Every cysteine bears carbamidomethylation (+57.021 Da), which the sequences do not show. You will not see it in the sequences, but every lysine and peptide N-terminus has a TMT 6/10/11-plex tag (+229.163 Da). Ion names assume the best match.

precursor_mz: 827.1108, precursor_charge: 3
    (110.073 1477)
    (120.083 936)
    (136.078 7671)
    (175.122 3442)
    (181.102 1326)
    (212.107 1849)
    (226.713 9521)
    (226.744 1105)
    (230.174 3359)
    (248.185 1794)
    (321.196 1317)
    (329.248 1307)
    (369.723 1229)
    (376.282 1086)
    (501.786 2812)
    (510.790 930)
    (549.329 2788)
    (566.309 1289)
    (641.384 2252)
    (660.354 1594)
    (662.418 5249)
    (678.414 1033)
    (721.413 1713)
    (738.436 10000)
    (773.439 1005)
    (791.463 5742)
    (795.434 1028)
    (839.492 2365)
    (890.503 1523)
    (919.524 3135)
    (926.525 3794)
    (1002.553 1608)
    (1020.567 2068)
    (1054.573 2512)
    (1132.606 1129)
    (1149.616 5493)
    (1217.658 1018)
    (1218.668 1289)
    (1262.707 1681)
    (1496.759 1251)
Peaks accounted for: 175.122: y1 +R, 641.384: y6, 321.196: y6^2, 738.436: y7 +P, 369.723: y7^2, 839.492: y8 +T, 926.525: y9 +S, 1054.573: y10 +Q, 1217.658: y11 +Y, 329.248: b1 +V, 549.329: b3 +GY, 662.418: b4 +L, 791.463: b5 +E, 919.524: b6 +Q, 1020.567: b7 +T, 1149.616: b8 +E, 1262.707: b9 +I, 721.413: y7-17, 773.439: b5-18, 1002.553: b7-18, 1132.606: b8-17, 136.078: Y immonium, 230.174: cleaved tag, 1218.668: y11+i
Candidates, best first:
#1 VGYLEQTEIYQSTPPGLQAR | 99%
Elemental formula: C108[13C]4H176N27[15N]O35
Monoisotopic mass: 2478.2957 Da
Precursor mass error: +6.0 ppm
From protein: U4/U6 small nuclear ribonucleoprotein Prp31 homolog (PRP31, Q8RXN6)
Location: 272-291
Precursor neutral mass: 2478.311 Da

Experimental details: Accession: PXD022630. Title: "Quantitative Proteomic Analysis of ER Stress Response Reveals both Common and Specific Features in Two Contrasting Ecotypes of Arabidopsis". Derived from Arabidopsis thaliana. Conditions of this sample: material: whole seedlings. The enzyme used for digestion was trypsin. Measured on Q Exactive (HCD).